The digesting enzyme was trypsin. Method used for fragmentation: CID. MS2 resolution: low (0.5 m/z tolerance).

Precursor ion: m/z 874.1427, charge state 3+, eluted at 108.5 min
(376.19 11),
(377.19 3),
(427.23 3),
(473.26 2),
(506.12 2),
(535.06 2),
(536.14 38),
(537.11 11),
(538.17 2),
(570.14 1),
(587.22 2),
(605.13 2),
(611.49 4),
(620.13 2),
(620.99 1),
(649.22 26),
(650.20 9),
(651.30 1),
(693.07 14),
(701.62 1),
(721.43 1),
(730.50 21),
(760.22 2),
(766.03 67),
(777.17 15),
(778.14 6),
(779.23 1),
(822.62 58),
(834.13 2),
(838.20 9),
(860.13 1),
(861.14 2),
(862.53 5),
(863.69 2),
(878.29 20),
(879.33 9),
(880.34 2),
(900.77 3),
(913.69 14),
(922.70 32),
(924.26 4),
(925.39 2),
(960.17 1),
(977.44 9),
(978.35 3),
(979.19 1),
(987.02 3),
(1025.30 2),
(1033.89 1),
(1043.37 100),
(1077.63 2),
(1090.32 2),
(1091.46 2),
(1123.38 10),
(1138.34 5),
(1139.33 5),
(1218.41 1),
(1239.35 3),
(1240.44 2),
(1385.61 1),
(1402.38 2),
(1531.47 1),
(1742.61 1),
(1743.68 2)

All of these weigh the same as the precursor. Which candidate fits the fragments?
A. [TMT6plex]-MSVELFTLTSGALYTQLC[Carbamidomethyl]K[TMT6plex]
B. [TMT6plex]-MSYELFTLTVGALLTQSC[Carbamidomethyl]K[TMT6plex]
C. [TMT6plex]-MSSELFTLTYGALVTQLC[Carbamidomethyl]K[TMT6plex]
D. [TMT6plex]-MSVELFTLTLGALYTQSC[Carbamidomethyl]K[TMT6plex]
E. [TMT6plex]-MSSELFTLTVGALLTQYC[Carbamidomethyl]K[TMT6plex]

Which one? C, [TMT6plex]-MSSELFTLTYGALVTQLC[Carbamidomethyl]K[TMT6plex].

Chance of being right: 99%
Peak identities: 376.19 = y1, 377.19 = y1 M+1, 535.06 = b3, 536.14 = y2, 537.11 = y2 M+1, 620.13 = b9 2+, 649.22 = y3, 650.20 = y3 M+1, 693.07 = b10-H2O 2+ or b10-NH3 2+, 730.50 = b11 2+, 766.03 = b12 2+, 777.17 = b5 or y4, 822.62 = b13 2+, 878.29 = y5, 879.33 = y5 M+1, 922.70 = y14 2+ or b15 2+, 924.26 = b6, 925.39 = b6 M+1, 977.44 = y6, 978.35 = y6 M+1, 1025.30 = b7, 1043.37 = y16 2+ or b17 2+, 1123.38 = b18 2+, 1138.34 = b8, 1139.33 = b8 M+1, 1239.35 = b9, 1240.44 = b9 M+1